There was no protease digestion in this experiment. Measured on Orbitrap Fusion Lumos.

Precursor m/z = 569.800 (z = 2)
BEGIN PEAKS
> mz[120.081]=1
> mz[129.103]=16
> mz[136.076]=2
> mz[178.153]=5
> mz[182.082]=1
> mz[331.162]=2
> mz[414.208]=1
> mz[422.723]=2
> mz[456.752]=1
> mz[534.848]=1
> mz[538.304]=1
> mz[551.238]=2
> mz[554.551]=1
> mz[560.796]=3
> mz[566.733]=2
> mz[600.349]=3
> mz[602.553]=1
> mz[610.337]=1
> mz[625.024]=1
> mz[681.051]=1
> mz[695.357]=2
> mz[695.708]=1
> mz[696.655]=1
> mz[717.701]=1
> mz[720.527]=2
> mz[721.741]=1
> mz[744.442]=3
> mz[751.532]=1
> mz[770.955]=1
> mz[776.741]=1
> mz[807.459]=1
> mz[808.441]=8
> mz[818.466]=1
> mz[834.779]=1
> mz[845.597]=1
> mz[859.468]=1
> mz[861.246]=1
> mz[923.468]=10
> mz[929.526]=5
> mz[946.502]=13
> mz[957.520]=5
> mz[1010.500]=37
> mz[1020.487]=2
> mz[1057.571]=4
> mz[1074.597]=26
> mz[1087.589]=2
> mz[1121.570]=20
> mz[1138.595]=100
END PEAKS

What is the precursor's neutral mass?
1137.585 Da, calculated as (m/z − 1.00728) × 2.

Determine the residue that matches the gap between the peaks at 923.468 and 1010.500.
Peak-to-peak difference 87.032; matches serine (S), residue mass 87.032.

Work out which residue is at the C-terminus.
Tyrosine (Y)

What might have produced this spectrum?
KSDLRPM[+15.9949]LY
Conf.: 0.99

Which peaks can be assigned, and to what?
precursor 1138.60
y8 1010.50
y8-CH4SO 946.50
y7 923.47
y6 808.44
b8 957.52
a8 929.53
precursor-H2O 2+ 560.80
y6-CH4SO 744.44
b5 600.35
Imm-Y 136.08
y5 695.36
b3 331.16
b7 2+ 422.72
y7-CH4SO 859.47
y1 182.08
b7-NH3 2+ 414.21